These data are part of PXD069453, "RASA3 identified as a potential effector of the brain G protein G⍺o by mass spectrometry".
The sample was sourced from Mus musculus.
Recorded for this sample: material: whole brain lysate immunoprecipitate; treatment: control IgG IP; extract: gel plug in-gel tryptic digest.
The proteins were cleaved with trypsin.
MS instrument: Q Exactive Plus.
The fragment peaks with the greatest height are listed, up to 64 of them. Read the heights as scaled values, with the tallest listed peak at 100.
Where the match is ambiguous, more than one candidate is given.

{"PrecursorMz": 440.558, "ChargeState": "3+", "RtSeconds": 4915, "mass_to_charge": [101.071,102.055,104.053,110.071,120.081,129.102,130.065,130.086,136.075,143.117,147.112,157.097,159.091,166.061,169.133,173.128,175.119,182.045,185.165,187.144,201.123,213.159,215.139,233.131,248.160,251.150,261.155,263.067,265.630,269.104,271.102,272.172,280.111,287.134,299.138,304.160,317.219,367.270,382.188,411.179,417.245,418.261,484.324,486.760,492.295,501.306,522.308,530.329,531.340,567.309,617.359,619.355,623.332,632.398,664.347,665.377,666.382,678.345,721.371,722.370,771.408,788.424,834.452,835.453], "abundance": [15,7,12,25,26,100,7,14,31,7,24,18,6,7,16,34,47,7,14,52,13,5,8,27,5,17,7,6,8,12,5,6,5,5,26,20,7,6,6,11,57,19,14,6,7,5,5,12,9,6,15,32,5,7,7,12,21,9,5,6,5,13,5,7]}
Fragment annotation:
175.119,y1 +R
304.160,y2 +E
417.245,y3 +I
530.329,y4 +L
617.359,y5 +S
788.424,y7 +GN
157.097,b2 +GV
287.134,y2-NH3
129.102,a2
102.055,immonium E
104.053,immonium M
Best hit: GVIDM(ox)GNSLIER
Probability correct: 99%
Other contenders: n/a
Intensity explained: 32%
Bonds covered: 7 of 11
Protein match: Spectrin alpha chain, non-erythrocytic 1 (Sptan1, P16546)
Species: Mus musculus
Measured neutral mass: 1318.652 Da